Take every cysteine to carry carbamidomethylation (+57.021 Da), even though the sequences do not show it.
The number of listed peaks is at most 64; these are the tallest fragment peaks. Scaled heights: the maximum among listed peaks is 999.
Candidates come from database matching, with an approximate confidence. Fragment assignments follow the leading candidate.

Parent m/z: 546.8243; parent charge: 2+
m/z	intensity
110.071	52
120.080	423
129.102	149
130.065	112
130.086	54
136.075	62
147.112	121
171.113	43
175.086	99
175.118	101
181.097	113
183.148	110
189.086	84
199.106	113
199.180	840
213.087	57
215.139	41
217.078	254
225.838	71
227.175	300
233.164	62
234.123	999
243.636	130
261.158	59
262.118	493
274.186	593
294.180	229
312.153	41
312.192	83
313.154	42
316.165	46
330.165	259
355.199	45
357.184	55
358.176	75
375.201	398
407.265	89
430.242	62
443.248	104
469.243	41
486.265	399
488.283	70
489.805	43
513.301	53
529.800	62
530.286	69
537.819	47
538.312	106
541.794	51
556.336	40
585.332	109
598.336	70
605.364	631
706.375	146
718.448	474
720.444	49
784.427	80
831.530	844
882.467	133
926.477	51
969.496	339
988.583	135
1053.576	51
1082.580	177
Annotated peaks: 147.112 -> y_1 | 294.180 -> y_2 | 407.265 -> y_3 | 605.364 -> y_5 | 718.448 -> y_6 | 831.530 -> y_7 | 489.805 -> y_8(2+) | 262.118 -> b_2 | 375.201 -> b_3 | 488.283 -> b_4 | 585.332 -> b_5 | 129.102 -> y_1-H2O | 130.086 -> y_1-NH3 | 358.176 -> b_3-NH3 | 234.123 -> a_2 | 537.819 -> prec-H2O(2+) | 538.312 -> prec-NH3(2+) | 171.113 -> int(PT-CO) | 181.097 -> int(PT-H2O) | 199.106 -> int(PT) | 199.180 -> int(LL-CO) | 215.139 -> int(TI) | 227.175 -> int(LL) | 233.164 -> int(FL-CO) | 261.158 -> int(FL) | 312.192 -> int(LPT) | 120.080 -> F immonium
Peptide: NFLLPTIFK
Posterior probability: 99%
Other contenders: none close
PTMs: none | Molecular formula: C55H85N11O12 | Theoretical neutral mass: 1091.6379 Da | Mass error: -3.5 ppm | Backbone bonds with an ion: 8 of 8 | Precursor neutral mass: 1091.634 Da | Specificity: one end was not made by the enzyme | Residues the ladder does not order: none

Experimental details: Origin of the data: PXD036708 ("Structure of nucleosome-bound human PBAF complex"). The material is from Homo sapiens. Sample conditions: strain: Expi293F; material: purified recombinant PBAF complex bound to acetylated nucleosome; treatment: DSS cross-linking with ADP-BeF3. enzyme=trypsin. Instrument and fragmentation method: Q Exactive, HCD.